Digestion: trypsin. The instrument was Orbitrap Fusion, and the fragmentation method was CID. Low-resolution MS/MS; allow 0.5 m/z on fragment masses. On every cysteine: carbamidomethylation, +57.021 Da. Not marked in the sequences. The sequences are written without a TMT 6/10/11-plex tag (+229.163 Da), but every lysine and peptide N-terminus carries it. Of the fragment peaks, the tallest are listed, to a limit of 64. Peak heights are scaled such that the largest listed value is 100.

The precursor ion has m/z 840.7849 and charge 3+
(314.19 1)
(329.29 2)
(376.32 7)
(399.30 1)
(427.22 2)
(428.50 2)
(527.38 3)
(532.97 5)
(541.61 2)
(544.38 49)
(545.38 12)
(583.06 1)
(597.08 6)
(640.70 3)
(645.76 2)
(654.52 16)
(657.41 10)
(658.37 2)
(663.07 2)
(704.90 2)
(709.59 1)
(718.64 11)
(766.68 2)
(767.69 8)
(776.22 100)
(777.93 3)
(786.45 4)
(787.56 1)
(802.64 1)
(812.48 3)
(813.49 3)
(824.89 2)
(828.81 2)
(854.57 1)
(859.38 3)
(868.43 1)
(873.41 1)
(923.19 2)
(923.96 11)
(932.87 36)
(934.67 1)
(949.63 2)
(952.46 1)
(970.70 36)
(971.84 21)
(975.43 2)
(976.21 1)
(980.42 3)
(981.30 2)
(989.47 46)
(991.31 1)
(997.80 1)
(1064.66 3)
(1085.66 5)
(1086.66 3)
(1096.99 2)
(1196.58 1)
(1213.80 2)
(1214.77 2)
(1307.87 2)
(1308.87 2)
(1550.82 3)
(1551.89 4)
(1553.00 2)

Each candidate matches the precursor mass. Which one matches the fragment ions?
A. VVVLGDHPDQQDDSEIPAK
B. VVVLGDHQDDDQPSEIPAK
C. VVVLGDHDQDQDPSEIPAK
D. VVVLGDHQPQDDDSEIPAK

The peptide is VVVLGDHDQDQDPSEIPAK (C). Matches (b and y ions) = 20 for A, 24 for B, 28 for C and 19 for D.

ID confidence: secure, 99%
Identified fragments: 376.32 -> y1 +K; 544.38 -> y3 +PA; 657.41 -> y4 +I; 970.70 -> y7 +PSE; 1085.66 -> y8 +D; 1213.80 -> y9 +Q; 640.70 -> b4; 812.48 -> b6 +GD; 1064.66 -> b8 +HD; 532.97 -> b8++; 597.08 -> b9++ +Q; 654.52 -> b10++ +D; 718.64 -> b11++ +Q; 1550.82 -> b12 +D; 776.22 -> b12++; 932.87 -> b15++ +PSE; 989.47 -> b16++ +I; 545.38 -> y3 iso1; 658.37 -> y4 iso1; 971.84 -> y7 iso1; 1086.66 -> y8 iso1; 1214.77 -> y9 iso1